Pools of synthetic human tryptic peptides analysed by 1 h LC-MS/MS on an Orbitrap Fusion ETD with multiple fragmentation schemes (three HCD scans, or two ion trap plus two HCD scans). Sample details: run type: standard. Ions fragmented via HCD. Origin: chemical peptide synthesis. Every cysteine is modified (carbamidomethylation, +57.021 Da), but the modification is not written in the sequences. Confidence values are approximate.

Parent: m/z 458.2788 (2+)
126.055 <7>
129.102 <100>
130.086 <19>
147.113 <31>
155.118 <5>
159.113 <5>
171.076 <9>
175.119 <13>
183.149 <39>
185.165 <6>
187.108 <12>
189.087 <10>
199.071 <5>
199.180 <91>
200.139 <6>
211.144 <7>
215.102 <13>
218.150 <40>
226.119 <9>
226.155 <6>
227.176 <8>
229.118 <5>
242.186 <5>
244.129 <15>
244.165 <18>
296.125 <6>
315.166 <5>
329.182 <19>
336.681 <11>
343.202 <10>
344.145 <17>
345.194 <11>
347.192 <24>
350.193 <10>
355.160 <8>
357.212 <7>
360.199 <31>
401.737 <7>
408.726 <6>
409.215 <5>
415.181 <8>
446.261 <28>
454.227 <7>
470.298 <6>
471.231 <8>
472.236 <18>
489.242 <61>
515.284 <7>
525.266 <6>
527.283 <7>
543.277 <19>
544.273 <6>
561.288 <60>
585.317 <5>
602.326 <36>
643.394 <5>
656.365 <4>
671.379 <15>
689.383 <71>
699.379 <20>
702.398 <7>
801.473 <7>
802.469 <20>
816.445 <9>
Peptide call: IIKDVEAK, 99%
Modifications: none | Formula: C41H74N10O13 | Calculated monoisotopic mass: 914.5437 Da | Mass error: -0.7 ppm | Observed mass: 914.543 Da | Stretches of unproven order: none
Peak identities: 147.113: y1 | 218.150: y2 | 347.192: y3 | 446.261: y4 | 561.288: y5 | 689.383: y6 | 345.194: y6++ | 802.469: y7 | 401.737: y7++ | 227.176: b2 | 470.298: b4 | 129.102: y1-H2O | 130.086: y1-NH3 | 200.139: y2-H2O | 329.182: y3-H2O | 543.277: y5-H2O | 671.379: y6-H2O | 336.681: y6-NH3++ | 199.180: a2 | 187.108: internal DV-CO | 215.102: internal DV | 229.118: internal VE | 242.186: internal IK | 244.129: internal KD | 344.145: internal DVE | 357.212: internal IKD | 415.181: internal DVEA
Probable co-eluting peptide: ESPIEGQR (2+, m/z 458.23): 175.119: y1 | 360.199: y3 | 489.242: y4 | 602.326: y5 | 699.379: y6